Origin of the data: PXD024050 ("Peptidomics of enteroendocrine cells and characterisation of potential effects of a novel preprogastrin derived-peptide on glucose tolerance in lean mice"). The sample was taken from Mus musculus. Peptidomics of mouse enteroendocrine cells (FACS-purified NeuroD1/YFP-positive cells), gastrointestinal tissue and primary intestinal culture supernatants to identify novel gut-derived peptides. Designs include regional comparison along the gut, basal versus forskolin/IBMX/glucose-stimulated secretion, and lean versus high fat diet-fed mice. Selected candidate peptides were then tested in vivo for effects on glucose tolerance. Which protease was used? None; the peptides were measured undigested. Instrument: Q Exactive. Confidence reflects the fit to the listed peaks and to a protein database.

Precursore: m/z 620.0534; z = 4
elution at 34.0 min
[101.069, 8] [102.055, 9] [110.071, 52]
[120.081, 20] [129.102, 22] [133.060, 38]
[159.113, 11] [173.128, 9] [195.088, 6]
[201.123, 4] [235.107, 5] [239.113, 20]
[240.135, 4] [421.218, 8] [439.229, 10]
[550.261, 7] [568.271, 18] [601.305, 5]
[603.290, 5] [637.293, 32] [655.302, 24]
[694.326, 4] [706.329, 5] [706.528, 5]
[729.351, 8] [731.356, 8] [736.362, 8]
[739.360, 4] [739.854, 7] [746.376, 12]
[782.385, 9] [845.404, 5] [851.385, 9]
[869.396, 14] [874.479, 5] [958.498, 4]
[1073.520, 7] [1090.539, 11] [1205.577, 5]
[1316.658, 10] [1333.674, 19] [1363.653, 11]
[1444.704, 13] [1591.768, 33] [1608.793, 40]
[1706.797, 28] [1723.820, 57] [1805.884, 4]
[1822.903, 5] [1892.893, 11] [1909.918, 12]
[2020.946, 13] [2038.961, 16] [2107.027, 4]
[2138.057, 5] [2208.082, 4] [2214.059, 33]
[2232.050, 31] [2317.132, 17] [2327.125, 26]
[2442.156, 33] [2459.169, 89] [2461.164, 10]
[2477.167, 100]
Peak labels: E immonium = 102.055, H immonium = 110.071, F immonium = 120.081, y(1)+ = 133.060, int(TV-CO) = 173.128, int(TV) = 201.123, b(2)+ = 239.113, b(4)-H2O+ = 421.218, b(4)+ = 439.229, b(5)-H2O+ = 550.261, b(5)+ = 568.271, y(10)++ = 603.290, b(6)-H2O+ = 637.293, b(6)+ = 655.302, b(12)++ = 694.326, y(6)-NH3+ = 729.351, b(7)-H2O+ = 736.362, y(6)+ = 746.376, b(20)+++ = 782.385, b(8)-H2O+ = 851.385, b(8)+ = 869.396, y(7)+ = 874.479, y(9)-NH3+ = 1073.520, y(9)+ = 1090.539, y(10)+ = 1205.577, y(11)+ = 1333.674, y(12)-NH3+ = 1444.704, y(13)-NH3+ = 1591.768, y(13)+ = 1608.793, y(14)-NH3+ = 1706.797, y(14)+ = 1723.820, y(15)+ = 1822.903, y(16)-NH3+ = 1892.893, y(16)+ = 1909.918, y(17)-H2O+ = 2020.946, y(17)+ = 2038.961, b(19)+ = 2232.050, b(20)-H2O+ = 2327.125
Best match: HTTVESVDFQKDSEKSRQEIN - near certain
Molecular formula: C103H165N31O40 | Calculated monoisotopic mass: 2476.1830 Da | Error: +0.6 ppm | Explained intensity: 61% | Backbone bonds with an ion: 13 of 20 | Protein match: Serpin B12 (Serpinb12, Q9D7P9) | Precursor neutral mass: 2476.184 Da